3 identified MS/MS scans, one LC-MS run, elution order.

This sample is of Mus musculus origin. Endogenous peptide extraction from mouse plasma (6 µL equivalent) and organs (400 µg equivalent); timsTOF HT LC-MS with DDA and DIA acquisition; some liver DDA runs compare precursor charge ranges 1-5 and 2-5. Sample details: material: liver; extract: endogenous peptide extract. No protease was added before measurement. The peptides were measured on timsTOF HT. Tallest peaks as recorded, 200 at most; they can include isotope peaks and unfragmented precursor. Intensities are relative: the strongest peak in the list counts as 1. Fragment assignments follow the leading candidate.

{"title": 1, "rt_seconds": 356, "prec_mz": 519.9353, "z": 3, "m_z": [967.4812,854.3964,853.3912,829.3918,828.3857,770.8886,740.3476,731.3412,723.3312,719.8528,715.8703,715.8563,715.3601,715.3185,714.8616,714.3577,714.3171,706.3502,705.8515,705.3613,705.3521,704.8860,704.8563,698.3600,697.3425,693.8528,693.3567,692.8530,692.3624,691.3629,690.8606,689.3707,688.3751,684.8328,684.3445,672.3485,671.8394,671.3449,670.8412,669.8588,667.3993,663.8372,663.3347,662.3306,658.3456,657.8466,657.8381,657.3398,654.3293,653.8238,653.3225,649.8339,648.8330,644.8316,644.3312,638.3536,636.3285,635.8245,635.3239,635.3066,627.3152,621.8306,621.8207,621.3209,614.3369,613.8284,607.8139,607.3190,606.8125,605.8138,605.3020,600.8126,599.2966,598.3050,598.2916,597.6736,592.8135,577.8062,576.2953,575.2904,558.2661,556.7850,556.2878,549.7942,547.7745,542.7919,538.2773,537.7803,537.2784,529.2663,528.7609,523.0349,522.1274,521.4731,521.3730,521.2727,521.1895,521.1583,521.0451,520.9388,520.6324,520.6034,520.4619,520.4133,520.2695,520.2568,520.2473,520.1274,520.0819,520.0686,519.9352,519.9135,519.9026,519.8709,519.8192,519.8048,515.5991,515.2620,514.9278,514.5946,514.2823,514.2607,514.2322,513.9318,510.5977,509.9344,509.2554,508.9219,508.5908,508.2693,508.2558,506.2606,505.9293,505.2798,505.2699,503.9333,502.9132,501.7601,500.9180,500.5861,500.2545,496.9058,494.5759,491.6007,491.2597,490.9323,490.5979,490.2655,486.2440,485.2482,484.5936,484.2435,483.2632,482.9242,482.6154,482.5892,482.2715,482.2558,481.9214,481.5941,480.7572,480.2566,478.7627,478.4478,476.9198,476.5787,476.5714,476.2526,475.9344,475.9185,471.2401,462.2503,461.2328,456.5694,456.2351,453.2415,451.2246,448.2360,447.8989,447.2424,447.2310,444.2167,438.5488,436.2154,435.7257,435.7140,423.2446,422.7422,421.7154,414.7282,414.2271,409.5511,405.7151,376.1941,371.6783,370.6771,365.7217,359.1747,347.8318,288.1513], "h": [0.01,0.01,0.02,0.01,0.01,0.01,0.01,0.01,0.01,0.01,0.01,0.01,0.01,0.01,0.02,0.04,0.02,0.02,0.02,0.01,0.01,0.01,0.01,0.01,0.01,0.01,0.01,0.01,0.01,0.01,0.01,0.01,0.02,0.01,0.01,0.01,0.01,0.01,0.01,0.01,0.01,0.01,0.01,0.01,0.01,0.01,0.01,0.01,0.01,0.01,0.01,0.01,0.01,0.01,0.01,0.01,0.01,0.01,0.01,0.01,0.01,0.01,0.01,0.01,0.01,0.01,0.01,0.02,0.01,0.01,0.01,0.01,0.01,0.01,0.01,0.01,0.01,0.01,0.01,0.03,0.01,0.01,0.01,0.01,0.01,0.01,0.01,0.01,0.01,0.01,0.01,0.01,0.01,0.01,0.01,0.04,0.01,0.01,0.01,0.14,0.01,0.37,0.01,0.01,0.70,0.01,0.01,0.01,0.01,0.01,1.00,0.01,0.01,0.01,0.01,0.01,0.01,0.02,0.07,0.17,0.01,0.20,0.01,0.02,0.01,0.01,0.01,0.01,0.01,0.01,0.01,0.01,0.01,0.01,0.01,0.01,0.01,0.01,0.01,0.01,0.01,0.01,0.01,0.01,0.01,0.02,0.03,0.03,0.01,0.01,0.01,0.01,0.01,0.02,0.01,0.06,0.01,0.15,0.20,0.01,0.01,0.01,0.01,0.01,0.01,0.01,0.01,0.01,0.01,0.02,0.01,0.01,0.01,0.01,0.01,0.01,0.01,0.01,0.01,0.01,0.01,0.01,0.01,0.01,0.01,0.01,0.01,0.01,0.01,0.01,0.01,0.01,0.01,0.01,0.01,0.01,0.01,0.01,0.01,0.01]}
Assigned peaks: 288.1513: y5^2, 359.1747: y3-NH3, 376.1941: y3, 414.2271: y7-NH3^2, 414.7282: y7-NH3^2+i, 422.7422: y7^2, 435.7140: b7^2, 436.2154: b7^2+i, 447.2310: y4, 448.2360: y4+i, 453.2415: y11^3, 480.2566: y8^2, 480.7572: y8^2+i, 482.2558: y12^3, 482.5892: y12^3+i, 482.9242: y12^3+2i, 483.2632: y12^3+3i, 486.2440: int(SQRN), 513.9318: precursor-H2O^3, 514.2607: precursor-NH3^3, 514.5946: precursor-NH3^3+i, 514.9278: precursor-NH3^3+2i, 515.2620: precursor-NH3^3+3i, 519.9352: precursor^3, 528.7609: y9-NH3^2, 529.2663: y9-NH3^2+i, 537.2784: y9^2, 537.7803: y9^2+i, 538.2773: y9^2+2i, 547.7745: b9-NH3^2, 556.2878: b9^2, 556.7850: b9^2+i, 558.2661: y5-NH3, 575.2904: y5, 576.2953: y5+i, 599.2966: b5, 606.8125: y10-NH3^2, 607.3190: y10-NH3^2+i, 635.3239: b11^2, 635.8245: b11^2+i, 636.3285: b11^2+2i, 670.8412: y11-NH3^2, 671.3449: y11-NH3^2+i, 688.3751: y6, 704.8563: b12-NH3^2, 705.3521: b12-NH3^2+i, 705.3613: b12-NH3^2+i, 714.3171: b6, 714.3577: y12-NH3^2, 714.8616: y12-NH3^2+i, 715.3185: b6+i, 715.3601: y12-NH3^2+2i, 715.8563: y12-NH3^2+3i, 853.3912: b7-NH3, 854.3964: b7-NH3+i
Peptide: (+42.01)-ASQRNDRIQASRN (secure)

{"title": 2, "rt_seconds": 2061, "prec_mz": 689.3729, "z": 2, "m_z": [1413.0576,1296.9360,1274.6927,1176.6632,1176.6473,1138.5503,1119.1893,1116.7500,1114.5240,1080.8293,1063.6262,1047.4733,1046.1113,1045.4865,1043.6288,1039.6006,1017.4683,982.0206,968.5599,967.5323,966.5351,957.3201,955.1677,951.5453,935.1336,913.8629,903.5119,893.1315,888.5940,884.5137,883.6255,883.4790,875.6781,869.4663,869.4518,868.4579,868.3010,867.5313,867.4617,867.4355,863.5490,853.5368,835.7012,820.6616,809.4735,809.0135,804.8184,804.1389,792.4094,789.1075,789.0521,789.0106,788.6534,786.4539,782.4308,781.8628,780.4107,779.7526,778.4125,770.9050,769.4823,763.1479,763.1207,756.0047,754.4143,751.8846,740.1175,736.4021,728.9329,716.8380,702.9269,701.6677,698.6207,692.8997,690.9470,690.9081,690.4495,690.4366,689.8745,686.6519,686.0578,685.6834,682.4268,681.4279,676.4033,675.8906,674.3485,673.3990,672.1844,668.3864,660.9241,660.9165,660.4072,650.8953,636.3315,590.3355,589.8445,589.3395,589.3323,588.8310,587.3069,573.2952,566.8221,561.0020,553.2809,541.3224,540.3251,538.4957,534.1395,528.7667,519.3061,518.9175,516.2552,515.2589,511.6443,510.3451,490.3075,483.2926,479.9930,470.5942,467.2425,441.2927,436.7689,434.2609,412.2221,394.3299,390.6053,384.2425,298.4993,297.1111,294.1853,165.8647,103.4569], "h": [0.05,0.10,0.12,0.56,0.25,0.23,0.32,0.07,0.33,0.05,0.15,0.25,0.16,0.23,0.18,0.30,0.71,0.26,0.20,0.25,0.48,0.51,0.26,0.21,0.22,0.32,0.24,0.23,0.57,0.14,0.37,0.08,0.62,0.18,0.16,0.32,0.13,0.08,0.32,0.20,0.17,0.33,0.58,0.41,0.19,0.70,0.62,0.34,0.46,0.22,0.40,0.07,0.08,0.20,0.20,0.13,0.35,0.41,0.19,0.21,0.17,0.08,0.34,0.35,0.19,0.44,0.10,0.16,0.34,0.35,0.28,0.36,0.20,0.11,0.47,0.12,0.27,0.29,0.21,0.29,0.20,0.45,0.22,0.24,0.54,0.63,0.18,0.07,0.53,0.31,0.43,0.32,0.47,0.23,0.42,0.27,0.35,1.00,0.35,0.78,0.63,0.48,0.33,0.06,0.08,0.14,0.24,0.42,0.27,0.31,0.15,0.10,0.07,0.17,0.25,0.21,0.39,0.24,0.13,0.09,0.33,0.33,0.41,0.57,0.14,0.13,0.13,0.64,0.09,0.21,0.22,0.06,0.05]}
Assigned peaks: 297.1111: y2, 412.2221: b4, 434.2609: b8^2, 588.8310: y10^2, 589.3323: y10^2+i, 736.4021: b7-H2O, 754.4143: b7, 780.4107: y6, 867.4617: y7, 868.4579: y7+i, 869.4663: y7+2i, 951.5453: b9-NH3, 966.5351: y8, 967.5323: y8+i, 968.5599: b9, 1063.6262: b10-H2O, 1176.6632: y10
Peptide: NSPLVSRLTLYD (probable)

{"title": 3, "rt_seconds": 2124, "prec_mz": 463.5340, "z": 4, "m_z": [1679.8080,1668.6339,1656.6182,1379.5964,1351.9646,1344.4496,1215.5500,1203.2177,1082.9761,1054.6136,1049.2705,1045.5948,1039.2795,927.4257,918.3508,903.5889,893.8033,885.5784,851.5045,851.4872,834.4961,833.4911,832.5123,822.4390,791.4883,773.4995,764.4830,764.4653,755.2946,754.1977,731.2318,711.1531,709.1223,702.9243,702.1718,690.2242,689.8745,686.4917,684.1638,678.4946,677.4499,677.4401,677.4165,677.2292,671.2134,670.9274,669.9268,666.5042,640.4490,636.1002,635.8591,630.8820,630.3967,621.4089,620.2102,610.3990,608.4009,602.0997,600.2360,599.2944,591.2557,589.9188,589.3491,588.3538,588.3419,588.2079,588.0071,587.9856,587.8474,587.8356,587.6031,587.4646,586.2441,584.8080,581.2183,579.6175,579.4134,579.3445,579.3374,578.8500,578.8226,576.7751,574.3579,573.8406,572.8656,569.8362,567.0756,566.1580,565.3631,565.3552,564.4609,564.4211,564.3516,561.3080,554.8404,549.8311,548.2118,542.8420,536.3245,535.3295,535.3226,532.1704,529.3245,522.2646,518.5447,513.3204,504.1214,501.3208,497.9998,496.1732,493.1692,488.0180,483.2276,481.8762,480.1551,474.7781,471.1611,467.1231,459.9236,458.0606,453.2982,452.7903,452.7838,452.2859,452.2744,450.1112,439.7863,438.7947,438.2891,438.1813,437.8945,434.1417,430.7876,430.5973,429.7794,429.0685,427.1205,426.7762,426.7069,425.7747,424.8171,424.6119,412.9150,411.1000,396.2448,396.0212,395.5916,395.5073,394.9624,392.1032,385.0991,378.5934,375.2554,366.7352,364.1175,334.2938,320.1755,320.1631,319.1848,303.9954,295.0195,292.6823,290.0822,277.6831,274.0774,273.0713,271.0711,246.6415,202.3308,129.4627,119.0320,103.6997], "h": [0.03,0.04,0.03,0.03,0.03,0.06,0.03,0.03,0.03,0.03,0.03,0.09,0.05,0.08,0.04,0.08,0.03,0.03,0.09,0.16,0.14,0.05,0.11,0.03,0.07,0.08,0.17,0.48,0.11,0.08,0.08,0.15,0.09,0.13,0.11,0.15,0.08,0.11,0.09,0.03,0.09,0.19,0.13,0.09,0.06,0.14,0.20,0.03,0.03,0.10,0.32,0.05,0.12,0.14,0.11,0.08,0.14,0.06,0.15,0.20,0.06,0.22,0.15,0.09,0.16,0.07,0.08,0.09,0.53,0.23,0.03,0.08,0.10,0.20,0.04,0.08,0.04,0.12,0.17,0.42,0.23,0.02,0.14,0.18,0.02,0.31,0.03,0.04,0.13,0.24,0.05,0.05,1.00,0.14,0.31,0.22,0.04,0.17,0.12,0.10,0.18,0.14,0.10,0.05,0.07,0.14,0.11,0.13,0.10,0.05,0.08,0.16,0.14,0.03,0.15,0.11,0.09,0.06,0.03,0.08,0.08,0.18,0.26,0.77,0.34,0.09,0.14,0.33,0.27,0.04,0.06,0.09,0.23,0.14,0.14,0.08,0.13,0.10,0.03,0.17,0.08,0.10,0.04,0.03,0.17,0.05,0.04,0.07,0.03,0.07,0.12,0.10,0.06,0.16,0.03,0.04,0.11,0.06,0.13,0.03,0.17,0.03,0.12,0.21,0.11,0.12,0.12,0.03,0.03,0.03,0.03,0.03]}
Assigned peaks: 277.6831: b4^2, 452.2859: b7^2, 452.7838: b7^2+i, 452.7903: b7^2+i, 474.7781: y8^2, 535.3226: b9-H2O^2, 564.3516: y4, 565.3552: y4+i, 578.8500: b10-H2O^2, 579.3374: b10-NH3^2, 587.8474: b10^2, 677.4401: y5, 764.4653: y6, 833.4911: y7-H2O, 851.5045: y7
Peptide: QRLRVHLPSSIYRLL (probable)